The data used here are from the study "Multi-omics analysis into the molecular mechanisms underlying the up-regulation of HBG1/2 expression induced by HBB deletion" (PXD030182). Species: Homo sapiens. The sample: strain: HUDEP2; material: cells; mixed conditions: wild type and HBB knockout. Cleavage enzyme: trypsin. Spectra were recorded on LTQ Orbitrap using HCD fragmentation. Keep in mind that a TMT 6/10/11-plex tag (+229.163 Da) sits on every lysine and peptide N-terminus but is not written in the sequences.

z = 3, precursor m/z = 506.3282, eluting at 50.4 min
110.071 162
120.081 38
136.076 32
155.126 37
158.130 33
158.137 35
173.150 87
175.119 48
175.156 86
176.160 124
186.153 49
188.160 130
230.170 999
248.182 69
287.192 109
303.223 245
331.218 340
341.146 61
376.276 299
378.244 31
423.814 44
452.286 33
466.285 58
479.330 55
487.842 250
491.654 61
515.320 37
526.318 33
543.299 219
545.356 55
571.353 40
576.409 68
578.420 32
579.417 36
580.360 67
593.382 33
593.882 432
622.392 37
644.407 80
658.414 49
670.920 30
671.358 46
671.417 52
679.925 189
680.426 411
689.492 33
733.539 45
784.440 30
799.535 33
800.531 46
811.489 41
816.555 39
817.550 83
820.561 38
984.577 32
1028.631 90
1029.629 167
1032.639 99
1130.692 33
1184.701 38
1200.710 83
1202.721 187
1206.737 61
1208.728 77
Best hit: TPDQLKK
ID confidence: firm
PTMs: only the fixed ones
Calculated monoisotopic mass: 1515.9593 Da
Precursor error: +2.3 ppm
Protein match: Sister chromatid cohesion protein DCC1 (DSCC1, Q9BVC3)
Taxon: Homo sapiens
Neutral mass: 1515.963 Da
Residues the ladder does not order: none
Fragment ions:
whole tag	230.170
a1	303.223
b1	331.218
internal PDQ	341.146
y1	376.276
y3++	423.814
y4-NH3++	479.330
y4++	487.842
b3	543.299
y5++	545.356
b6++	571.353
y6++	593.882
b4	671.358
y2	733.539
b5	784.440
internal PDQLK	811.489